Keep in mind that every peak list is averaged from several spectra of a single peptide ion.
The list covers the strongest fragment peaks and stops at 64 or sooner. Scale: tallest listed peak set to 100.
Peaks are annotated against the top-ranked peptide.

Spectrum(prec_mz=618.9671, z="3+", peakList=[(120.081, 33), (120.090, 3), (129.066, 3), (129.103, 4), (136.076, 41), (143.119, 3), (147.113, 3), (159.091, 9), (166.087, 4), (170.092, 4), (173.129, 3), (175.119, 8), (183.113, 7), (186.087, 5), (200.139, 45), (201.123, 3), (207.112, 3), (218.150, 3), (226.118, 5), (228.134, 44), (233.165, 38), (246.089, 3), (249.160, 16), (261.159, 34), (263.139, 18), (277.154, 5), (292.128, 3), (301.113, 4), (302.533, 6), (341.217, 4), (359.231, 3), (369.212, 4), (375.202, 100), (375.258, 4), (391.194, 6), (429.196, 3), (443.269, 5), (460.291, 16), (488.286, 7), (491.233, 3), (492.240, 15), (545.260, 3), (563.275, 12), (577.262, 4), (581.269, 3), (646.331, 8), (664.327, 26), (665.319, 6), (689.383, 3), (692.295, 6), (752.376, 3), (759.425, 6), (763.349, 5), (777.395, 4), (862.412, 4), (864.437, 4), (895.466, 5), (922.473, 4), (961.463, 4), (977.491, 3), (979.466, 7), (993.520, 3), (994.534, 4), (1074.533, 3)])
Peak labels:
* 136.076 = Imm-Y
* 159.091 = Imm-W
* 175.119 = y1
* 249.160 = a2
* 277.154 = b2
* 301.113 = internal NAD
* 391.194 = b3
* 492.240 = y4
* 545.260 = y5-18
* 563.275 = y5
* 577.262 = b5
* 664.327 = y6
* 665.319 = y6 isotope
* 763.349 = b6
* 777.395 = y7
* 864.437 = y8
* 961.463 = y9-18
* 979.466 = y9
* 1074.533 = y10-18
Assignment: YINADWIDSLTATSER, high, 99%
Chemical formula: C81H123N21O29 | Calculated mass: 1853.8796 Da | Cleavages seen: 11 of 15 | Stretches of unproven order: Y1-I2, A4-D5, T13-E15

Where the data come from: The specimen is from Escherichia coli. Note that fragmentation was by HCD.